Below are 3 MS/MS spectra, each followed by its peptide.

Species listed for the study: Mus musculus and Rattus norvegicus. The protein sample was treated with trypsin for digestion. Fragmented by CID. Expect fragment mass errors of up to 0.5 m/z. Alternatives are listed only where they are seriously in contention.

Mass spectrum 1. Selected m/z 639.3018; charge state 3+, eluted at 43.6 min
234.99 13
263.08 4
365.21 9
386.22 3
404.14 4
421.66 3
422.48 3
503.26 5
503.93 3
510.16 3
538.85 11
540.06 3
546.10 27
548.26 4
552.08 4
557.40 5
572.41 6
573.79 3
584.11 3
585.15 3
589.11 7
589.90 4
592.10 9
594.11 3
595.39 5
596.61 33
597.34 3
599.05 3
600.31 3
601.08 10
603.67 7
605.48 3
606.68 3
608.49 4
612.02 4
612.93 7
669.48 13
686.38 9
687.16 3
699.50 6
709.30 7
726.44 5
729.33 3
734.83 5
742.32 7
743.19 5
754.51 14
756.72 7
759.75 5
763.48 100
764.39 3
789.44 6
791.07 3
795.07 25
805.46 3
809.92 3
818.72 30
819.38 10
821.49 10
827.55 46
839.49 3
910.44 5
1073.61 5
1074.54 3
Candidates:
1) DFQGMLEYKREDEQK (99%)
Precursor mass error: +2.8 ppm; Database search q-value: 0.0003
What each peak is: 234.99 [a2]; 263.08 [b2]; 386.22 [y3-H2O]; 404.14 [y3]; 546.10 [y13-H2O 3+]; 601.08 [y14 3+]; 612.93 [y9 2+]; 669.48 [y10 2+]; 699.50 [b11 2+]; 734.83 [y11 2+]; 754.51 [y12-H2O 2+]; 763.48 [y12 2+]; 821.49 [b13 2+ or b7]; 827.55 [y13 2+]

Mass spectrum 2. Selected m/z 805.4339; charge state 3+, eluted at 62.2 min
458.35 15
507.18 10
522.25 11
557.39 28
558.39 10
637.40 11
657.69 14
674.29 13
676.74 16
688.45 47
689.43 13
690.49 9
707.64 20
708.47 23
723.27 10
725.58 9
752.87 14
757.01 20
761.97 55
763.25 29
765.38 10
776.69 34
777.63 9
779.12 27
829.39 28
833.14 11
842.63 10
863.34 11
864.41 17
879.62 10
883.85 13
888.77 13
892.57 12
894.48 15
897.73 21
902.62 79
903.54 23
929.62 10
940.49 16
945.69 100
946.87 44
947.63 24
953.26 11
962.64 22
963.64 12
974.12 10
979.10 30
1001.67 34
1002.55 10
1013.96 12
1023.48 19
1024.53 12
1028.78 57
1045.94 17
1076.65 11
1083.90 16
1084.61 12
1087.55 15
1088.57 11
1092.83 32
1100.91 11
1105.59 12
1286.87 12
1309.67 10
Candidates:
1) TEQYVELHKGEVVDVMVIGRL (99%)
Precursor mass error: +5.1 ppm; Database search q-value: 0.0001
What each peak is: 458.35 [y4]; 522.25 [b4]; 557.39 [y5]; 558.39 [y5 isotope]; 688.45 [y6]; 689.43 [y6 isotope]; 707.64 [b12 2+]; 757.01 [b13 2+]; 761.97 [b20 3+]; 776.69 [y14 2+]; 833.14 [y15 2+]; 863.34 [b7]; 897.73 [y16 2+]; 902.62 [y8]; 903.54 [y8 isotope]; 929.62 [b16 2+]; 979.10 [b17 2+]; 1001.67 [y9]; 1002.55 [y9 isotope]; 1028.78 [y18 2+]; 1092.83 [y19 2+]; 1286.87 [y12]

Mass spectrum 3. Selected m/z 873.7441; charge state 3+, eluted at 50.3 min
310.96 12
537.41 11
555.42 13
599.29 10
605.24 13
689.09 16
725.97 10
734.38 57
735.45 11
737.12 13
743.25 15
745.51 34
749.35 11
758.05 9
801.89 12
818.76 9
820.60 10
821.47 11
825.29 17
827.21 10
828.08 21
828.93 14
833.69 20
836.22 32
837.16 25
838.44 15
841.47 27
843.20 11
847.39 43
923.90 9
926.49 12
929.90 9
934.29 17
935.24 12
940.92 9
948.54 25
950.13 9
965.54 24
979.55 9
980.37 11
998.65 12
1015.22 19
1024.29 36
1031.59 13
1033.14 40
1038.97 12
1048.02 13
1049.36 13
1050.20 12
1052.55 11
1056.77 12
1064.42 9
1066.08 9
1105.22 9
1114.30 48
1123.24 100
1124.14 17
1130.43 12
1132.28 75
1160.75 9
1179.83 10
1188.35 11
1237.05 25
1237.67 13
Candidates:
1) ENIPTPALESTESSNTTIEDEDVK (90%)
Precursor mass error: +0.8 ppm; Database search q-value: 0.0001
What each peak is: 555.42 [b5]; 605.24 [y5]; 734.38 [y6]; 735.45 [y6 isotope]; 828.08 [y15 2+]; 836.22 [b16 2+]; 847.39 [y7]; 948.54 [y8]; 965.54 [b9]; 1033.14 [y19 2+]; 1052.55 [b10]; 1123.24 [y21-H2O 2+]; 1132.28 [y21 2+]; 1237.05 [b23 2+]